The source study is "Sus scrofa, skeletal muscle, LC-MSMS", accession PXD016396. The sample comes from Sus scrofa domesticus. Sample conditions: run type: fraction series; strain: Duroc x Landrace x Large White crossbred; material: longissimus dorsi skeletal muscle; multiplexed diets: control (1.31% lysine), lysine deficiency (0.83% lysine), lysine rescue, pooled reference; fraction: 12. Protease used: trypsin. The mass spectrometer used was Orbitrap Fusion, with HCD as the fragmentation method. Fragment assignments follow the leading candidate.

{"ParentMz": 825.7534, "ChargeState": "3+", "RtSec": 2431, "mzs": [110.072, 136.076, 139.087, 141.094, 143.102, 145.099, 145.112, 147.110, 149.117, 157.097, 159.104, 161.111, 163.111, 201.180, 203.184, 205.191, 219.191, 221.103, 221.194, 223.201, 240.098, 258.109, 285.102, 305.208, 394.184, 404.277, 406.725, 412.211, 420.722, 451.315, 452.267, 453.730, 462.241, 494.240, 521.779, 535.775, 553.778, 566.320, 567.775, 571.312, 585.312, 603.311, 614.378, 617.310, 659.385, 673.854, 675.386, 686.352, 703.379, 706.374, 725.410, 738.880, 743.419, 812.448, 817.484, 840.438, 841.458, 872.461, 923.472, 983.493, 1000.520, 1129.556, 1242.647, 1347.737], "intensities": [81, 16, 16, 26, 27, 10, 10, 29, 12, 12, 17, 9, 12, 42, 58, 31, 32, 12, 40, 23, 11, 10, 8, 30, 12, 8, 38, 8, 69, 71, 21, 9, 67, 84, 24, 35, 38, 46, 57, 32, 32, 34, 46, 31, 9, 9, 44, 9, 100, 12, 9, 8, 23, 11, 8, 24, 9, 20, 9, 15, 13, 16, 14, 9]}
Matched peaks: 110.072 (imm. H), 136.076 (imm. Y), 240.098 (int(EQ-H2O)), 258.109 (int(EQ)), 285.102 (int(HM[Oxidation])), 412.211 (b4-NH3++), 420.722 (b4++), 451.315 (y1), 494.240 (b5++), 566.320 (b2), 567.775 (b6++), 614.378 (y2), 617.310 (b7++), 673.854 (b8++), 675.386 (a3), 686.352 (b3-NH3), 703.379 (b3), 725.410 (y3-H2O), 743.419 (y3), 812.448 (a4), 840.438 (b4), 872.461 (y4), 923.472 (b5-CH4SO), 983.493 (y5-NH3), 1000.520 (y5), 1129.556 (y6), 1242.647 (y7)
Plausible peptides:
- [iTRAQ8plex]-FNHHM[Oxidation]FVLEQEEYK[iTRAQ8plex]	0.99
Formula: C99[13C]14H167N27[15N]2O31S; Monoisotopic mass: 2474.2514 Da; Backbone bonds with an ion: 12 of 13; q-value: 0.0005